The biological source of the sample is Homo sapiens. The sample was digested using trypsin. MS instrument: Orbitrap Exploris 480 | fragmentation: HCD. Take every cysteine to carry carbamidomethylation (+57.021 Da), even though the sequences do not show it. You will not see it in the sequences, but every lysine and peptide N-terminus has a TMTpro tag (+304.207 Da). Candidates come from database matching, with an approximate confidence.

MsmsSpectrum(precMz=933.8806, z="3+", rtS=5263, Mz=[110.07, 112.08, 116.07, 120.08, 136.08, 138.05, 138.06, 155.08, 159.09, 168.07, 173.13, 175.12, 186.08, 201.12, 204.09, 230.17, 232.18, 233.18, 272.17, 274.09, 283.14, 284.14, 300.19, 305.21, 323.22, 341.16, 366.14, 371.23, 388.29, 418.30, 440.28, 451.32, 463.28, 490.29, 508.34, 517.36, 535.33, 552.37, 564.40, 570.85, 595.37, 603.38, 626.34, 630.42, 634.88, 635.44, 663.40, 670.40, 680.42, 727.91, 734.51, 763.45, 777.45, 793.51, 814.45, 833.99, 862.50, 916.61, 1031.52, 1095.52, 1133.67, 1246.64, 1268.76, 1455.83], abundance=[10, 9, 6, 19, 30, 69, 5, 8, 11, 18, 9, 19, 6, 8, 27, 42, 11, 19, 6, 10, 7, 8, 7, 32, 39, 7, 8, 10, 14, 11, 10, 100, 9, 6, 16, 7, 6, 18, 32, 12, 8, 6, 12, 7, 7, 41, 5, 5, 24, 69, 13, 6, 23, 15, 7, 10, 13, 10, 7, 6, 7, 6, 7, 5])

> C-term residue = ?
It is lysine (K).

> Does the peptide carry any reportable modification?
Yes, this peptide carries deamidation on N8.

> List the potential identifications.
1) KQFGAQAN[Deamidated]VIGPWIQTK - 99%

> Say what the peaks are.
- immonium F, 120.08
- immonium W, 159.09
- tag ion, 305.21
- internal GPW, 341.16
- y1, 451.32
- y5^2, 490.29
- b4^2, 535.33
- y2, 552.37
- b5^2, 570.85
- b6^2, 634.88
- y3-NH3, 663.40
- b7^2, 670.40
- y3, 680.42
- b8^2, 727.91
- b9^2, 777.45
- y4, 793.51
- b10^2, 833.99
- b11^2, 862.50
- y7, 1133.67
- b6, 1268.76